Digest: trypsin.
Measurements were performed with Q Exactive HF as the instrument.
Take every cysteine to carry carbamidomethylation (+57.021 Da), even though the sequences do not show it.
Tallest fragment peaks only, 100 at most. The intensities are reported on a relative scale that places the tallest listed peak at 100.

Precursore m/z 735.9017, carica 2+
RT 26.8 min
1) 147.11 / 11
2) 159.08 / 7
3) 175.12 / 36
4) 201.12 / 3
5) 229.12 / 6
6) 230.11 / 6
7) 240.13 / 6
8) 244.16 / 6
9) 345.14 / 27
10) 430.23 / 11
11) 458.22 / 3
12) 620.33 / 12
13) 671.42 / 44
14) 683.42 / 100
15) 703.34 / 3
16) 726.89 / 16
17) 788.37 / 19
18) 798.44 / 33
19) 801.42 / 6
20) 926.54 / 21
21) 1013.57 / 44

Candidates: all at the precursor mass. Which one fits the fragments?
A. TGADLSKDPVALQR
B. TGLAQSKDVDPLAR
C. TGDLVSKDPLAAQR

The answer is A, TGADLSKDPVALQR. Matches among the b and y ions: 10 for A, 3 for B and 2 for C.

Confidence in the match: 99%
Fragment annotation: b2 = 159.08; y1 = 175.12; internal LS = 201.12; internal DL = 229.12; b3 = 230.11; b4 = 345.14; a5 = 430.23; b5 = 458.22; y6 = 683.42; prec-H2O²⁺ = 726.89; b8 = 788.37; y7 = 798.44; y8 = 926.54; y9 = 1013.57